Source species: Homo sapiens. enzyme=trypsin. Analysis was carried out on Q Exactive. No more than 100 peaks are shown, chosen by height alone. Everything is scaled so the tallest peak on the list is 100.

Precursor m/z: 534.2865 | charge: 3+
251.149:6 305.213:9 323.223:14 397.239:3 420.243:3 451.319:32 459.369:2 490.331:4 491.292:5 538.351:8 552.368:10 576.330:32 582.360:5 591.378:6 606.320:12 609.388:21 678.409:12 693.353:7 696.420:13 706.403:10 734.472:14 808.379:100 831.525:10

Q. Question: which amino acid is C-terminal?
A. K = lysine.

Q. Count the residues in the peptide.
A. Length: 9 residues.

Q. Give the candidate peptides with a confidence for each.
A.
- (tmtpro)-WDSDPSGTK(tmtpro) (very strong, 99%)

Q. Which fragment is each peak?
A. y1 +K(tmtpro) (451.319); y2 +T (552.368); y3 +G (609.388); y4 +S (696.420); y5++ +P (397.239); b1 +(tmtpro)-W (491.292); b2 +D (606.320); b3 +S (693.353); b4 +D (808.379); y3-H2O (591.378); y4-H2O (678.409); intact tag (305.213)

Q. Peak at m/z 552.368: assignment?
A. The peak at m/z 552.368 belongs to y2, i.e. the last 2 residues (TK), charge 1+.

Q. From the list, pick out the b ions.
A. b1, b2, b3 and b4.

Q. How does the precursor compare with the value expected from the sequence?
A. The theoretical value, m/z 534.2869, yields a relative error of -0.8 ppm.

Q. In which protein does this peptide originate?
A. Amyloid-beta precursor protein (APP, P05067), residues 52 to 60.